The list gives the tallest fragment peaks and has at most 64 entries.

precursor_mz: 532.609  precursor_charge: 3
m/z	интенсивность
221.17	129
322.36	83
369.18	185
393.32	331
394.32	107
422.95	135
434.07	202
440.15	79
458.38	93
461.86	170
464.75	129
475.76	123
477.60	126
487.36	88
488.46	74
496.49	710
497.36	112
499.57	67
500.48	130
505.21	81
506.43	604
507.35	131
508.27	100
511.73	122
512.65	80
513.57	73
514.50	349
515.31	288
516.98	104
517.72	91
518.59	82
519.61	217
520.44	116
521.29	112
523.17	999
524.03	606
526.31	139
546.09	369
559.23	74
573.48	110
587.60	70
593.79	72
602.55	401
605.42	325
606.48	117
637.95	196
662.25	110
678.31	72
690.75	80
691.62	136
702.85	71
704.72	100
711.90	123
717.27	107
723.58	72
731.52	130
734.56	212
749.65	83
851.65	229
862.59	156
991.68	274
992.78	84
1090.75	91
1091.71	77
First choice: KFDGDVSLEVIAM[Oxidation]R
Match probability: 99%
Modifications: oxidation on M13 | Formula: C69H114N18O23S | Bond coverage: 6 of 13 | Neutral mass: 1594.805 Da
Peak assignments:
y2: 322.36
y3: 393.32
y4: 506.43
y5: 605.42
y6: 734.56
y9++: 517.72
b8: 862.59
b9: 991.68
b9++: 496.49
b10: 1090.75
b10++: 546.09
b11++: 602.55
b12++: 637.95
y5-H2O: 587.60
b7-H2O: 731.52
b8-H2O++: 422.95
b9-H2O++: 487.36
y3 iso1: 394.32
y4 iso1: 507.35
y5 iso1: 606.48
b9 iso1: 992.78
b10 iso1: 1091.71

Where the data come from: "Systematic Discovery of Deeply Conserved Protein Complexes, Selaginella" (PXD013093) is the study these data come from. Source species: Selaginella moellendorffii. Sample conditions: run type: fraction series; material: green tissue; extract: native protein extract, size exclusion chromatography; fraction: SEC fraction 06. The proteins had been digested by trypsin. Spectra from Orbitrap Fusion Lumos. MS2 resolution: low (0.5 m/z tolerance).